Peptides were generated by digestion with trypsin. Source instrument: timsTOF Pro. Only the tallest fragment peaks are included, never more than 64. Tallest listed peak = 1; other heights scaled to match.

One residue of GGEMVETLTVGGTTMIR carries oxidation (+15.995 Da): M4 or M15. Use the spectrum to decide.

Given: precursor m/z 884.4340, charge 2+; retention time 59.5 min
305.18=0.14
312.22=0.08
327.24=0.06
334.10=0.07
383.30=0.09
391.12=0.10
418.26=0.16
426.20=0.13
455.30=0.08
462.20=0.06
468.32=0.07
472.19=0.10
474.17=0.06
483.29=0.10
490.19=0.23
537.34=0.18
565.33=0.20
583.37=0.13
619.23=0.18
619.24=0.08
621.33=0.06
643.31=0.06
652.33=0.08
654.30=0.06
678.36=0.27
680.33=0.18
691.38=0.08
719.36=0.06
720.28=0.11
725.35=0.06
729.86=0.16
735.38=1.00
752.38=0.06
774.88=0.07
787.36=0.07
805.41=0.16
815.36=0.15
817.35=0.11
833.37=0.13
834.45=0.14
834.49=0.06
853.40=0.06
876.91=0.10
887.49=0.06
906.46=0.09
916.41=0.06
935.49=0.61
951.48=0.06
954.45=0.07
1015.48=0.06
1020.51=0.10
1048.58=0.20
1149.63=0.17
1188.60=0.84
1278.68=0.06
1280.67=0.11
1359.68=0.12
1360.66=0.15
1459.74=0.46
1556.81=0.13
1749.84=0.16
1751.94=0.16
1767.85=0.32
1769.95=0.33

Agreement with y6 at 678.36, y7 at 735.38 and y9 at 935.49 is found for M4 but not for M15. Answer: M4 (GGEM[Oxidation]VETLTVGGTTMIR).

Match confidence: confident, 99%
Identified fragments: 621.33 y5; 678.36 y6; 735.38 y7; 834.45 y8; 935.49 y9; 1048.58 y10; 1149.63 y11; 1278.68 y12; 391.12 b4; 490.19 b5; 619.24 b6; 720.28 b7; 833.37 b8; 426.20 b5-CH4SO; 472.19 b5-H2O; 815.36 b8-H2O; 916.41 b9-H2O; 1015.48 b10-H2O; 1767.85 precursor; 334.10 GEM[Oxidation] internal